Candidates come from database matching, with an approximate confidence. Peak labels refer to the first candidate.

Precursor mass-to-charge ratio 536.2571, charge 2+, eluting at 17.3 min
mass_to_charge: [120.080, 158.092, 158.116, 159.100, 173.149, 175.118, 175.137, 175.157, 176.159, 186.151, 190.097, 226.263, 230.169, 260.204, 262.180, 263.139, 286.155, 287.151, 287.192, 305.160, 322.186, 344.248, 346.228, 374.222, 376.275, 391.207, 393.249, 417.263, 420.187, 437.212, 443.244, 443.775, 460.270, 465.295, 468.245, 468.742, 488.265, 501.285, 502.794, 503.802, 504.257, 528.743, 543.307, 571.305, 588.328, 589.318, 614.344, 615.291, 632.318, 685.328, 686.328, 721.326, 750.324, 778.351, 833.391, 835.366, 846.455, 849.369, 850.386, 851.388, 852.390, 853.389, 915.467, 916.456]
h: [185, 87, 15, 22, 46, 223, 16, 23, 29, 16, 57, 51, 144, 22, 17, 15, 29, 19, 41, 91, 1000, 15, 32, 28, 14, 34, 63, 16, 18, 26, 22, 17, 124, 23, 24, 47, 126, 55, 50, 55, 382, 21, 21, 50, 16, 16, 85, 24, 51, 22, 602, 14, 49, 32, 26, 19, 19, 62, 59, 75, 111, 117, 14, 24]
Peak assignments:
imm. F: 120.08
y1-NH3: 158.09
y1: 175.12
tag ion: 230.17
b1: 287.19
y2-NH3: 305.16
y2: 322.19
a2: 346.23
b2: 374.22
y3-NH3: 420.19
y3: 437.21
a3: 460.27
b3: 488.27
prec-CH4SO^2: 504.26
b4-CH4SO: 571.31
b5-CH4SO: 686.33
y6-CH4SO: 721.33
b5: 750.32
b6-CH4SO: 833.39
Proposed peptides:
1. [+229.1629]-GSNM[+15.9949]DFR, probability 0.99
Elemental formula: C41[13C]4H71N12[15N]O15S
Calculated mass: 1070.5018 Da
Share of listed intensity explained: 67%
Bond coverage: 6 of 6
Source protein: Eukaryotic translation initiation factor 4H (EIF4H, Q15056)
Protein positions: 192-198
Taxon: Homo sapiens
Residues whose order the peaks leave open: none

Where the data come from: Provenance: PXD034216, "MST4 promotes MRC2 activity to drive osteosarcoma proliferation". The origin of the sample is Homo sapiens. Recorded for this sample: strain: SaOS-2; material: osteosarcoma cells; tmt mix: MST4 overexpression and empty vector control, three replicates each. Protease: trypsin. Instrument and fragmentation method: Orbitrap Fusion, HCD.